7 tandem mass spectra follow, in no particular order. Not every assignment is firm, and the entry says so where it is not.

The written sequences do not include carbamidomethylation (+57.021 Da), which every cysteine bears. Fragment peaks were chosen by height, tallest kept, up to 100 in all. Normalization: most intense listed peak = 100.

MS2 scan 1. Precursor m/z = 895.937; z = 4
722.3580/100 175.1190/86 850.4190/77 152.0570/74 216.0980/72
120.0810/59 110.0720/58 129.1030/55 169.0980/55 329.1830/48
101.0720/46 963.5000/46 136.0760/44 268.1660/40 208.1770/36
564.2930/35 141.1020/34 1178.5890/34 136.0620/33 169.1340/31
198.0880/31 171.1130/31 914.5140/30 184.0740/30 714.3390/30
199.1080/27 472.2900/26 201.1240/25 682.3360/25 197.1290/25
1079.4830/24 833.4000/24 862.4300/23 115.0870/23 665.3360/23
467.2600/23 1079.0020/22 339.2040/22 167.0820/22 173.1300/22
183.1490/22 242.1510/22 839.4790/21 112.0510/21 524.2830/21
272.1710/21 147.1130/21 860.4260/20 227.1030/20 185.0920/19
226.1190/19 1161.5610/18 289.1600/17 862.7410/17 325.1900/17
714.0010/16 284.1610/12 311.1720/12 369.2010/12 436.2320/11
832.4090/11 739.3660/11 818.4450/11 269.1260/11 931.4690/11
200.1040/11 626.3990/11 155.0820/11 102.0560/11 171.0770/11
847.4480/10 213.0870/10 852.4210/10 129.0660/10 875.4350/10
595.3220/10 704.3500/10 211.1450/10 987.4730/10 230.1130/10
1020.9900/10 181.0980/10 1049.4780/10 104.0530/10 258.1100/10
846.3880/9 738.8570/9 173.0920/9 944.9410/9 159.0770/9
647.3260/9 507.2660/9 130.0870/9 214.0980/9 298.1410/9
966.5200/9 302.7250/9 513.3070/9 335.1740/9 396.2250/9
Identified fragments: 101.07 (Q immonium); 120.08 (F immonium); 141.10 (a2); 169.10 (b2); 175.12 (y1); 198.09 (GAS-H2O internal); 200.10 (AGA internal); 216.10 (GAS internal); 230.11 (TGA internal); 268.17 (b3); 289.16 (y2); 311.17 (QSL-H2O internal); 325.19 (PVAG internal); 329.18 (QSL internal); 339.20 (b4); 396.23 (b5); 436.23 (y3); 467.26 (b6); 507.27 (y4); 524.28 (b7); 564.29 (y5); 595.32 (b8); 647.33 (y6-H2O); 665.34 (y6); 704.35 (y7-H2O); 722.36 (y7); 739.37 (b10); 832.41 (y8-H2O); 833.40 (y8-NH3); 850.42 (y8); 860.43 (b21-H3PO4^2); 931.47 (b23-H3PO4^2); 944.94 (b22^2); 963.50 (y9); 1079.00 (b25-H2O^2); 1079.48 (b25-NH3^2); 1161.56 (y11-NH3); 1178.59 (y11)
Suggested sequence: APVAGAGASGASDGT[Phospho]PRLSGGAAQSLLSQLQGTGAFNR as its M+2 isotope (0.40); APVAGAGASGAS[Phospho]DGTPRLSGGAAQSLLSQLQGTGAFNR as its M+2 isotope (0.25); APVAGAGAS[Phospho]GASDGTPRLSGGAAQSLLSQLQGTGAFNR as its M+2 isotope (0.15); APVAGAGASGASDGTPRLS[Phospho]GGAAQSLLSQLQGTGAFNR as its M+2 isotope (0.15)
Species: Neurospora crassa; Neutral mass: 3579.719 Da (M+2 peak)

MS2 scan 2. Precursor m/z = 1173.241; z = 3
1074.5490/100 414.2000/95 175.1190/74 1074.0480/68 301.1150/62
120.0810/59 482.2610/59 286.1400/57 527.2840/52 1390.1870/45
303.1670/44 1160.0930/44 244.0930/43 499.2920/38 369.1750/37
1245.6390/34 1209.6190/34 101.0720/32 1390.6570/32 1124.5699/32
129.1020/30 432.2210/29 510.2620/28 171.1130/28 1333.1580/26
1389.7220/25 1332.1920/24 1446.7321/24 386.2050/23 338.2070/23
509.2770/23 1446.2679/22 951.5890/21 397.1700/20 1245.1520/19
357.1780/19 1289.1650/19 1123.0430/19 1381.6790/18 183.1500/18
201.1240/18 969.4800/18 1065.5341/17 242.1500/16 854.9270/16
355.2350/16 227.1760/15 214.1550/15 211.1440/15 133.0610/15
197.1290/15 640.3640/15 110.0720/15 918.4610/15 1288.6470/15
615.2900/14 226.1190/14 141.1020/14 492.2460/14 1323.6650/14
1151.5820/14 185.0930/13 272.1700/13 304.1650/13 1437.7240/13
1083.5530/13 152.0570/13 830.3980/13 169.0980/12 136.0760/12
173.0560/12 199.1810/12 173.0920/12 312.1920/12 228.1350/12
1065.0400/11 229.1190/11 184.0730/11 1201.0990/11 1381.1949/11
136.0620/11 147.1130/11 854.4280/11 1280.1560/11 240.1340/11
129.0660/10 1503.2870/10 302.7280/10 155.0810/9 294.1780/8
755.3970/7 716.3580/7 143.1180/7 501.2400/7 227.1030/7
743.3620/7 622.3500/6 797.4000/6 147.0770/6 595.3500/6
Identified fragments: 101.07 (Q immonium); 120.08 (F immonium); 143.12 (a2); 171.11 (b2); 175.12 (y1); 242.15 (AVA internal); 286.14 (b3); 301.12 (GDQ internal); 304.17 (y2); 312.19 (TPL internal); 355.24 (QLL internal); 357.18 (DQL internal); 386.21 (a4); 397.17 (b4-NH3); 414.20 (b4); 432.22 (y3); 499.29 (a5); 501.24 (y4-H3PO4); 509.28 (b5-H2O); 510.26 (b5-NH3); 527.28 (b5); 615.29 (y5-H3PO4); 622.35 (b6-H2O); 640.36 (b6); 755.40 (b7); 797.40 (y14-H3PO4^2); 854.43 (y16-H3PO4^2); 854.93 (y16-H3PO4^2 M+1); 918.46 (y18-H3PO4^2); 1074.05 (y21-H3PO4^2); 1074.55 (y21-H3PO4^2 M+1); 1123.04 (y21^2); 1124.57 (y22-H3PO4^2); 1160.09 (y23-H3PO4^2); 1209.62 (y24-H3PO4^2); 1245.15 (y25-H3PO4^2); 1288.65 (y26-H3PO4^2); 1332.19 (y27-H3PO4^2)
Suggested sequence: LGDQLLDSSAVATPLTGAGGSSTFSLVTRNS[Phospho]QER as its M+2 isotope (0.75); LGDQLLDSSAVATPLTGAGGSS[Phospho]TFSLVTRNSQER as its M+2 isotope (0.05); LGDQLLDSSAVATPLTGAGGS[Phospho]STFSLVTRNSQER as its M+2 isotope (0.05); LGDQLLDSSAVATPLTGAGGSSTFS[Phospho]LVTRNSQER as its M+2 isotope (0.05)
Species: Neurospora crassa; Neutral mass: 3516.701 Da (M+2 peak)

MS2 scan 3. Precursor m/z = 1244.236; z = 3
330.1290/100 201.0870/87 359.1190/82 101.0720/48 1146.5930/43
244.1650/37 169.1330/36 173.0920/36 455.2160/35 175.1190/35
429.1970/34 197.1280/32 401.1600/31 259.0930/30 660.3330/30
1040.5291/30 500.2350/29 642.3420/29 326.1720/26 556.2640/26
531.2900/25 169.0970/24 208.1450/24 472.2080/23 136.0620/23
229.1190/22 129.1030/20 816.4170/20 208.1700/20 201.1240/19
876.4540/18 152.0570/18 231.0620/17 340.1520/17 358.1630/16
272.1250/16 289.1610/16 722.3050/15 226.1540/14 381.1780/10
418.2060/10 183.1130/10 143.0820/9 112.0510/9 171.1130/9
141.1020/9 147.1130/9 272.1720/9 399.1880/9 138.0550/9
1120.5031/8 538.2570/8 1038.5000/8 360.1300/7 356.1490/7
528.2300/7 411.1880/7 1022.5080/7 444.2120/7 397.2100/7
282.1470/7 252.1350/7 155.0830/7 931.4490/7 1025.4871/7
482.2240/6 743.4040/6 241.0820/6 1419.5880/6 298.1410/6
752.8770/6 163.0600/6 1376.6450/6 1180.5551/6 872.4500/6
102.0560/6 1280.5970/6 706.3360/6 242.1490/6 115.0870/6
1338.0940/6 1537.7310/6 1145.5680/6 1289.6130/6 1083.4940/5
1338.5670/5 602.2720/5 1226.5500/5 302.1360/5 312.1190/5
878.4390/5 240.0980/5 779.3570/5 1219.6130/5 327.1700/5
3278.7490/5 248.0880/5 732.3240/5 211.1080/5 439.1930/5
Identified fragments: 102.06 (E immonium); 129.10 (y1-H2O); 147.11 (y1); 173.09 (a2); 201.09 (b2); 226.15 (y2-H2O); 229.12 (y4-NH3^2); 244.17 (y2); 298.14 (EPA internal); 302.14 (a3); 312.12 (b3-H2O); 326.17 (PVE internal); 330.13 (b3); 340.15 (EEV-H2O internal); 358.16 (EEV internal); 397.21 (EVAP internal); 399.19 (ETPA internal); 411.19 (b4-H2O); 429.20 (b4); 455.22 (PVEE internal); 482.22 (b5-H2O); 500.24 (b5); 528.23 (PATEE internal); 556.26 (PVEET internal); 602.27 (y11-H2O^2); 642.34 (y6); 743.40 (y7); 1022.51 (y10-H2O); 1040.53 (y10); 1338.09 (y25^2)
Suggested sequence: AEEVAPVEETPATEEPAAKEEATET[Phospho]PAETPAETPK as its M+1 isotope (0.70); AEEVAPVEETPATEEPAAKEEAT[Phospho]ETPAETPAETPK as its M+1 isotope (0.15)
Species: Neurospora crassa; Neutral mass: 3729.686 Da (M+1 peak)

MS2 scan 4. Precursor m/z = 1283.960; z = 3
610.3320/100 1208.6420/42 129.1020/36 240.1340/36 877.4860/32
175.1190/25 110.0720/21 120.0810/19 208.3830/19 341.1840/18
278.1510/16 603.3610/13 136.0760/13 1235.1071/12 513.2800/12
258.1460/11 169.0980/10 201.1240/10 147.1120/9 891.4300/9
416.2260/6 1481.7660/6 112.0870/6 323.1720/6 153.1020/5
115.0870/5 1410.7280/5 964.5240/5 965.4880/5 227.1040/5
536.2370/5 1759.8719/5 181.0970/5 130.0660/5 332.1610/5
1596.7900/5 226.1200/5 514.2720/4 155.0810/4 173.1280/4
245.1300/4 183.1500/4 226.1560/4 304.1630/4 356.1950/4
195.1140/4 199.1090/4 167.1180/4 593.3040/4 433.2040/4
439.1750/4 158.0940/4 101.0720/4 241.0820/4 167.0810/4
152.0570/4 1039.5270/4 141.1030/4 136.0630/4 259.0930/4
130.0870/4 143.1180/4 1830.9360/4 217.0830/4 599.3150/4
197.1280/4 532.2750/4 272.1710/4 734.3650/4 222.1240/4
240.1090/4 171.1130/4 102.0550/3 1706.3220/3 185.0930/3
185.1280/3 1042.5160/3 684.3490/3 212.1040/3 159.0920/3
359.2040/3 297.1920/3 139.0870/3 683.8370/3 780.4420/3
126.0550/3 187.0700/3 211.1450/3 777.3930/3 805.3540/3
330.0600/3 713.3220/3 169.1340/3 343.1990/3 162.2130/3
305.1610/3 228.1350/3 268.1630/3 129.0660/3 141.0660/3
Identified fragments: 101.07 (Q immonium); 102.06 (a1); 110.07 (H immonium); 112.09 (R-NH3 immonium); 120.08 (F immonium); 136.08 (Y immonium); 143.12 (AV-CO internal); 155.08 (PG internal); 158.09 (y1-NH3); 167.08 (SP-H2O internal); 167.12 (PP-CO internal); 171.11 (AV internal); 175.12 (y1); 181.10 (TP-H2O internal); 183.15 (PL-CO internal); 185.09 (SP internal); 185.13 (LA internal); 187.07 (DA internal); 195.11 (PP internal); 199.11 (TP internal); 211.15 (PL internal); 212.10 (NP internal); 227.10 (PE internal); 240.13 (b2-H2O); 245.13 (PF internal); 258.15 (b2); 332.16 (PFS internal); 341.18 (b3-H3PO4); 343.20 (QTL internal); 356.20 (AAVN internal); 416.23 (y4); 513.28 (y5); 536.24 (PPPED internal); 593.30 (y6-NH3); 610.33 (y6); 780.44 (y8); 877.49 (y9); 964.52 (y10); 1208.64 (y12); 1410.73 (y14); 1481.77 (y15); 1596.79 (y16); 1759.87 (y17)
Suggested sequence: EKT[Phospho]PPPEDAAVNPLHQTLAYDATTPFSPGLPPPSGR as its M+1 isotope (0.70); EKTPPPEDAAVNPLHQT[Phospho]LAYDATTPFSPGLPPPSGR as its M+1 isotope (0.20)
Species: Neurospora crassa; Neutral mass: 3848.858 Da (M+1 peak)

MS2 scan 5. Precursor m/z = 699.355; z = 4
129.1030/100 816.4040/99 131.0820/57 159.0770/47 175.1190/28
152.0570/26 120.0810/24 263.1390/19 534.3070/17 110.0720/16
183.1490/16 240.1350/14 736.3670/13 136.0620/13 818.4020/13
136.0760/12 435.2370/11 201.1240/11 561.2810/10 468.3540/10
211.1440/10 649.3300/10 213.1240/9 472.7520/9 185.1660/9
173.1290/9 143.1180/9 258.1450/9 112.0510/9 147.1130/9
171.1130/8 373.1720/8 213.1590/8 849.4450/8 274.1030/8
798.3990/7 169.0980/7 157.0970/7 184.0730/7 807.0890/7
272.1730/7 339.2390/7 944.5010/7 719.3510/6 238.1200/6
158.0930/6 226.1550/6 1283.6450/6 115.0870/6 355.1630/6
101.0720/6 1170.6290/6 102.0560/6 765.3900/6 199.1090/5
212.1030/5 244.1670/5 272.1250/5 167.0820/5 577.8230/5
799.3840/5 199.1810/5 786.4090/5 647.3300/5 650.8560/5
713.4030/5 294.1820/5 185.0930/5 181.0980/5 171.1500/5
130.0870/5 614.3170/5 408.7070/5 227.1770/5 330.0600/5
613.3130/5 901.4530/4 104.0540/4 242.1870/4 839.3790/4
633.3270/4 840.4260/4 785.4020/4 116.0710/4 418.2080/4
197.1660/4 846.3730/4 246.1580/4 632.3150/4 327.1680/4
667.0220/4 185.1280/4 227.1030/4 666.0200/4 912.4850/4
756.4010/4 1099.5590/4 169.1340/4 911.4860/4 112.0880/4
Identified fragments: 104.05 (M immonium); 112.09 (R-NH3 immonium); 131.08 (a2); 158.09 (y1-NH3); 159.08 (b2); 175.12 (y1); 240.14 (b3-H2O); 258.15 (b3); 272.13 (VGD internal); 327.17 (SAPA internal); 339.24 (PLK internal); 408.71 (y8^2); 472.75 (y9^2); 561.28 (y5); 577.82 (y11^2); 614.32 (y6-H2O); 632.32 (y6); 719.35 (y7); 798.40 (y8-H2O); 799.38 (y8-NH3); 816.40 (y8); 944.50 (y9)
Suggested sequence: SAVGDT[Phospho]VIARPTGMTTPLKPSAPAMSR as its M+2 isotope (0.35); SAVGDTVIARPTGMTT[Phospho]PLKPSAPAMSR as its M+2 isotope (0.35); SAVGDTVIARPTGMT[Phospho]TPLKPSAPAMSR as its M+2 isotope (0.15); SAVGDTVIARPT[Phospho]GMTTPLKPSAPAMSR as its M+2 isotope (0.05)
Species: Neurospora crassa; Neutral mass: 2793.391 Da (M+2 peak)

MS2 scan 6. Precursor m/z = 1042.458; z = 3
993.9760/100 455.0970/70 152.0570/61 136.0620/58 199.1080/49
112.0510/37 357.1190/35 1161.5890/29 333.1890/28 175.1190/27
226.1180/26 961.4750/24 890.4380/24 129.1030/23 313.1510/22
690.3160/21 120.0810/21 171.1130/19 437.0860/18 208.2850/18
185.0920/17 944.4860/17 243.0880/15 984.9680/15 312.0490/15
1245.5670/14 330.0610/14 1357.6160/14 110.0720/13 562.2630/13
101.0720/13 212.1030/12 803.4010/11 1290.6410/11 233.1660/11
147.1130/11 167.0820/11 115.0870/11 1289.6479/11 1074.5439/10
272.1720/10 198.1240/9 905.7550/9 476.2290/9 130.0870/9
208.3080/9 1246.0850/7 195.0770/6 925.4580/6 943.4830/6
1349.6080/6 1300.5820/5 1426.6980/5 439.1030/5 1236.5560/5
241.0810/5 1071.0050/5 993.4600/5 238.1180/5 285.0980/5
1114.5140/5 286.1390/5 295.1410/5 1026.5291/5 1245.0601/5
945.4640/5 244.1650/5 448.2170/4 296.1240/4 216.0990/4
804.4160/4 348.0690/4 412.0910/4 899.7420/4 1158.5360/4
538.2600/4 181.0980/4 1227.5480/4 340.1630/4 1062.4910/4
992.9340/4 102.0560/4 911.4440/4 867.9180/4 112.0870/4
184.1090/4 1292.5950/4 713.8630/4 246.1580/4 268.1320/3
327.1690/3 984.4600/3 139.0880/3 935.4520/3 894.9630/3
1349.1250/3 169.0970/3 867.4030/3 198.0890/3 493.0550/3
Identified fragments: 101.07 (Q immonium); 110.07 (H immonium); 112.09 (R-NH3 immonium); 171.11 (a2); 175.12 (y1); 181.10 (b2-H2O); 199.11 (b2); 216.10 (y4-NH3^2); 246.16 (y2); 295.14 (b3-H2O); 296.12 (b3-NH3); 313.15 (b3); 333.19 (y3); 340.16 (NPQ internal); 448.22 (y4); 538.26 (b5); 562.26 (y5); 690.32 (y6); 713.86 (y13^2); 803.40 (y7); 890.44 (y8); 961.48 (y9); 1071.01 (y20-H3PO4^2); 1074.54 (y10); 1114.51 (y21-H3PO4^2); 1161.59 (y11); 1245.06 (y24-H3PO4^2); 1245.57 (y24-H3PO4^2 M+1); 1289.65 (y12); 1290.64 (y12 M+1); 1357.62 (y26-H3PO4^2); 1426.70 (y13)
Suggested sequence: TPNPQSSSSSSQSQS[Phospho]QHQSLASIQNDSAR as its M+1 isotope (0.35); TPNPQSSSSSSQS[Phospho]QSQHQSLASIQNDSAR as its M+1 isotope (0.25); TPNPQSSSSS[Phospho]SQSQSQHQSLASIQNDSAR as its M+1 isotope (0.20); TPNPQSSSSSS[Phospho]QSQSQHQSLASIQNDSAR as its M+1 isotope (0.15)
Species: Neurospora crassa; Neutral mass: 3124.352 Da (M+1 peak)

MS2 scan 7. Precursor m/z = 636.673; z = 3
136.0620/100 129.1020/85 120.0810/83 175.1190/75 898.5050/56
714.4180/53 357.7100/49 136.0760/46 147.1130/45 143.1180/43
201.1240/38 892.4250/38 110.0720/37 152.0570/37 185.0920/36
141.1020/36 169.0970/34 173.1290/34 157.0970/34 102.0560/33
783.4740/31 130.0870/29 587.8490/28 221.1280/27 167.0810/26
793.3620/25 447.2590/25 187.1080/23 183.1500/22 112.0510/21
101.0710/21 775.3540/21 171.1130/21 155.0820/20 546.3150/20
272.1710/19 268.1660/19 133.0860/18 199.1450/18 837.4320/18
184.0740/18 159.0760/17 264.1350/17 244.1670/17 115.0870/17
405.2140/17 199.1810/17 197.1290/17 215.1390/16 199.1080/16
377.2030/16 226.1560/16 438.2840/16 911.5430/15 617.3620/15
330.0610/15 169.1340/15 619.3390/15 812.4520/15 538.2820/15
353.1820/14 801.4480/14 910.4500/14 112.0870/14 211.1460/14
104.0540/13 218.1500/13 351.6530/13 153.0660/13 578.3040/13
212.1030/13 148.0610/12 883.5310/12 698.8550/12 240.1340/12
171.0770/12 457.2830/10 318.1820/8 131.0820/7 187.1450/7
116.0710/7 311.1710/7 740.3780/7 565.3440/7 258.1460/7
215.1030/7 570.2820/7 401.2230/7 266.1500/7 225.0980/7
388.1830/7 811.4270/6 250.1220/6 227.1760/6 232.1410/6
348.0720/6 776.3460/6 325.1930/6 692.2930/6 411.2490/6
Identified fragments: 101.07 (Q immonium); 112.09 (R-NH3 immonium); 120.08 (b2-NH3^2); 129.10 (y1-H2O); 130.09 (y1-NH3); 147.11 (y1); 201.12 (y2-NH3); 218.15 (y2); 268.17 (PAV internal); 325.19 (b3-H3PO4); 353.18 (PSPA internal); 357.71 (y7^2); 401.22 (y8^2); 438.28 (b4-H3PO4); 447.26 (y4); 546.32 (y5); 617.36 (y6); 714.42 (y7); 793.36 (b7-H2O); 801.45 (y8); 812.45 (b8-H3PO4); 892.43 (b8-H2O); 898.51 (y9); 910.45 (b8); 911.54 (b9-H3PO4)
Suggested sequence: VRS[Phospho]LSTSVVPSPAVTQAK as its M+1 isotope (0.70); VRSLS[Phospho]TSVVPSPAVTQAK as its M+1 isotope (0.20)
Species: Neurospora crassa; Neutral mass: 1906.997 Da (M+1 peak)

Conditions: The specimen is from Neurospora crassa. Proteins were cut into peptides with trypsin. Source instrument: Q Exactive.